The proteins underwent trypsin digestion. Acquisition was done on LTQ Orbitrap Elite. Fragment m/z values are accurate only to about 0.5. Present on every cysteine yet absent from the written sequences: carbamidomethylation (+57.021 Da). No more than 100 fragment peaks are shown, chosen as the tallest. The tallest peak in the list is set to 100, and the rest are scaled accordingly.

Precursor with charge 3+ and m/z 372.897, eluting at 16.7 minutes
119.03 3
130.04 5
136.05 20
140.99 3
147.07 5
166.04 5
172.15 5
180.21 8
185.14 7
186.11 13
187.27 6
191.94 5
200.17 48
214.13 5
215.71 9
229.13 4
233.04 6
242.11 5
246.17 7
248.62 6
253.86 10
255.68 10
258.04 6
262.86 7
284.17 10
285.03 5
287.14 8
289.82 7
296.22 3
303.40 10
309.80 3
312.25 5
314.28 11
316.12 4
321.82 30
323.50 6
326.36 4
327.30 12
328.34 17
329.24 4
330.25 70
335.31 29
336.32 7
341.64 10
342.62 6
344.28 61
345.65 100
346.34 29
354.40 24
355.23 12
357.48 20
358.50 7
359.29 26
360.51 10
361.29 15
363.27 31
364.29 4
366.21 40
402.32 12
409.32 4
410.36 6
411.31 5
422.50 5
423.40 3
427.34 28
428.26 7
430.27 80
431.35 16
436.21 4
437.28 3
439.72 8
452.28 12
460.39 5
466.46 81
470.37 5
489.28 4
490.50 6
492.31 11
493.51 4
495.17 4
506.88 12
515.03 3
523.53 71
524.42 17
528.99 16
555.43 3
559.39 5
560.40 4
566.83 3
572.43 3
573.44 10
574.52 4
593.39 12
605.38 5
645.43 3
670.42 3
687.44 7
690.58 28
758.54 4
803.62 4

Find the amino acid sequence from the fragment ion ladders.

The precursor, m/z 372.897 with charge state 3+, has neutral mass 1115.669 Da.

From the C-terminus, the y series, with water plus one proton (19.018) as its origin:
y1 147.07: +128.05 = K/Q
y2 246.17: +99.10 = V
y3 359.29: +113.12 = L/I
y4 430.27: +70.98 = A
y5 593.39: +163.12 = Y
y6 690.58: +97.19 = P
y7 803.62: +113.04 = L/I
Subtract the last y ion from the whole peptide (MH+): 313.06 = residues left unassigned

b-ion series, N-terminus onward, starting at 1.007 (a proton):
b2 186.11: +185.10 = a gap (could be A + N, or G + K/Q, in either order)
b3 314.28: +128.17 = K/Q
b4 427.34: +113.06 = L/I
b6 687.44: +260.10 = a gap (could be E + M, or F + L/I, or L/I + M(+15.99), or P + Y, in either order)
b7 758.54: +71.10 = A
Remaining mass between the last b ion and MH+ - H2O: 340.13 = residues left unassigned

So far the sequence reads [gap 185.10](K/Q)LPYALV(K/Q), with masses in place of the unread parts. L = Leu or Ile.

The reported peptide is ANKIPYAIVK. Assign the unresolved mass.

The gap of 185.10 is AN, calculated 185.080.
The whole peptide comes to 1115.670 Da, against 1115.669 measured.

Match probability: 99%
Ion assignments: 147.07 [y1], 246.17 [y2], 359.29 [y3], 430.27 [y4], 215.71 [y4++], 593.39 [y5], 690.58 [y6], 345.65 [y6++], 803.62 [y7], 402.32 [y7++], 466.46 [y8++], 523.53 [y9++], 186.11 [b2], 314.28 [b3], 427.34 [b4], 687.44 [b6], 344.28 [b6++], 758.54 [b7], 253.86 [b5-H2O++], 335.31 [b6-H2O++], 136.05 [immonium Y], 428.26 [b4 M+1], 431.35 [y4 M+1]